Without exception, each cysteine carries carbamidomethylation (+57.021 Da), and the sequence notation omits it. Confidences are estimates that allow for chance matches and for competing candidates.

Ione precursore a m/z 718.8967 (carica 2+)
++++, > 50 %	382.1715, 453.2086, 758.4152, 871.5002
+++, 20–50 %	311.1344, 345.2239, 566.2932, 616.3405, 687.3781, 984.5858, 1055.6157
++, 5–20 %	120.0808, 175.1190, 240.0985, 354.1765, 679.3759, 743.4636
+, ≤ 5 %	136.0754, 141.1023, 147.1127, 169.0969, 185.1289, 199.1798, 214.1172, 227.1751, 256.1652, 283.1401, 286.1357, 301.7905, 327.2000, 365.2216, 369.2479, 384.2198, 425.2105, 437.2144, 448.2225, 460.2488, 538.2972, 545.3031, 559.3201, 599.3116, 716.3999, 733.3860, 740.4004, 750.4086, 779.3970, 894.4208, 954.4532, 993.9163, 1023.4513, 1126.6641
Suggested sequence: [Glu->pyro-Glu]-EQAAALIAAGVDGLR [75%]
Annotated peaks: 453.2086 -> b5, 758.4152 -> y8, 382.1715 -> b4, 871.5002 -> y9, 311.1344 -> b3, 984.5858 -> y10, 566.2932 -> b6, 687.3781 -> y7, 616.3405 -> y6, 345.2239 -> y3, 1055.6157 -> y11, 679.3759 -> b7, 175.1190 -> y1, 240.0985 -> b2, 354.1765 -> a4, 460.2488 -> y4, 199.1798 -> int(LI-CO), 283.1401 -> a3, 559.3201 -> y5, 227.1751 -> int(LI), 750.4086 -> b8, 425.2105 -> a5, 1126.6641 -> y12, 733.3860 -> b8-NH3, 214.1172 -> int(AAA), 538.2972 -> a6, 369.2479 -> int(AALI), 740.4004 -> y8-H2O, 327.2000 -> int(AAAL), 256.1652 -> int(AAL), 185.1289 -> int(AL), 599.3116 -> y6-NH3

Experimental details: The biological material was derived from Sordaria macrospora. The sample: strain: R19027 (wild type); genotype: wild type; genome: PRJNA391581; material: mycelium; time: 7 days; medium: BMM liquid medium; method: trypsin digestion, pH 8. Protein digestion was performed with trypsin.